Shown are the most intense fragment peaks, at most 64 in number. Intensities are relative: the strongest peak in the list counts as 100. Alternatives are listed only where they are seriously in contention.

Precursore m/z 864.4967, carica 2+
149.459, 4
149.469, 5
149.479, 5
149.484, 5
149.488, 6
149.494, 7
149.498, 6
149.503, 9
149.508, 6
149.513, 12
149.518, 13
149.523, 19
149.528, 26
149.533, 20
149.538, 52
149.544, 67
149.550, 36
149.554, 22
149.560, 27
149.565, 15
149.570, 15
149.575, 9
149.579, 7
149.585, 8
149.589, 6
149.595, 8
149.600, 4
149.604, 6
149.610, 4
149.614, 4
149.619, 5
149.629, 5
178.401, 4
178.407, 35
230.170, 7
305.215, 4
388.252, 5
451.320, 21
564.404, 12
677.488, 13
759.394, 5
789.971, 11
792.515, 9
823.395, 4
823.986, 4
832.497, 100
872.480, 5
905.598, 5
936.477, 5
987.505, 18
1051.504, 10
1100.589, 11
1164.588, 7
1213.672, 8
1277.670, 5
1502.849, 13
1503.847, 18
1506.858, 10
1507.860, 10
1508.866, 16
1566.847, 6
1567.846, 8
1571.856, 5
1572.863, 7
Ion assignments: cleaved tag = 305.22, y4-NH3 2+ = 388.25, y1 = 451.32, y2 = 564.40, y3 = 677.49, b4-CH4SO = 759.39, y4 = 792.52, b4 = 823.40, precursor-CH4SO 2+ = 832.50, b5-CH4SO = 872.48, y5 = 905.60, b5 = 936.48, b6-CH4SO = 987.51, b6 = 1051.50, b7-CH4SO = 1100.59, b7 = 1164.59, b8-CH4SO = 1213.67, b8 = 1277.67
Rank 1: (+304.21)-M(+15.99)QNELDILK(+304.21)
Confidence: 0.90
Runners-up: none found
Calculated monoisotopic mass: 1726.9785 Da; Precursor error: +0.2 ppm; Bonds covered: 5 of 8; Protein match: Isoform 4 of Inhibitor of nuclear factor kappa-B kinase-interacting protein (IKBIP, Q70UQ0-4); Organism: Homo sapiens; Neutral mass: 1726.979 Da; Residues the ladder does not order: M1-E4

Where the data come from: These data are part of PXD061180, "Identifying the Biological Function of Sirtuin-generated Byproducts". Biological source: Homo sapiens. Conditions of this sample: strain: HCT116; material: cell lysate; extract: soluble fraction after 48-58 °C heat gradient; multiplexed treatments: water control, O-acetyl-ADP-ribose, ADP-ribose, nicotinamide, NAD, AMP (1 mM each). Cleavage enzyme: trypsin. Tandem mass spectra were obtained on Orbitrap Fusion Lumos by means of HCD fragmentation.